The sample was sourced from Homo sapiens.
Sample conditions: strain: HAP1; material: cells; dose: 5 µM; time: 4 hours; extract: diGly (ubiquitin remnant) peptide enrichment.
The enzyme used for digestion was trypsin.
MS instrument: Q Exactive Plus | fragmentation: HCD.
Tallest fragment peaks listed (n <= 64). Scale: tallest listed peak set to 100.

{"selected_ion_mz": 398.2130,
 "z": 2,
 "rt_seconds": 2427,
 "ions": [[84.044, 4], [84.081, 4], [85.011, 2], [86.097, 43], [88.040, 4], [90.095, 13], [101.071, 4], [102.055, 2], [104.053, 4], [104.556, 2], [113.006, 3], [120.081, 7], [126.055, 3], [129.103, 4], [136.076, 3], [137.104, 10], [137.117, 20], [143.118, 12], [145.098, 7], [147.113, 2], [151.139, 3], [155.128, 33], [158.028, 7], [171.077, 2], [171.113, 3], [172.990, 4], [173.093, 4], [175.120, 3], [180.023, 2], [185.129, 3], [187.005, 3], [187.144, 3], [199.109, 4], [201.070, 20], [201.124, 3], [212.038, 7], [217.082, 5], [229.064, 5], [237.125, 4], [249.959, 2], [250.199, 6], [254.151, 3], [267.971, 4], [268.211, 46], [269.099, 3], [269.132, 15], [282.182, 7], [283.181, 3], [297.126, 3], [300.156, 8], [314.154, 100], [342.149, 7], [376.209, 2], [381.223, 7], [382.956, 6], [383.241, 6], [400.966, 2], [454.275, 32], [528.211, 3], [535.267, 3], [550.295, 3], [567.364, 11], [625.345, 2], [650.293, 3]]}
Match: M(+15.99)PPGEIK(+8.01)
Estimated probability: 70%
Alternatives: MPP(+15.99)GEIK(+8.01) (10%)
The site of the modification is ambiguous.
Neutral mass: 794.411 Da
Fragment annotation for the first candidate:
* 84.044 = immonium E-H2O
* 86.097 = immonium L/I
* 102.055 = immonium E
* 104.053 = immonium M
* 137.117 = y1-H2O
* 155.128 = y1
* 250.199 = y2-H2O
* 268.211 = y2
* 300.156 = int. GEI
* 314.154 = a3
* 342.149 = b3
* 454.275 = y4
* 528.211 = b5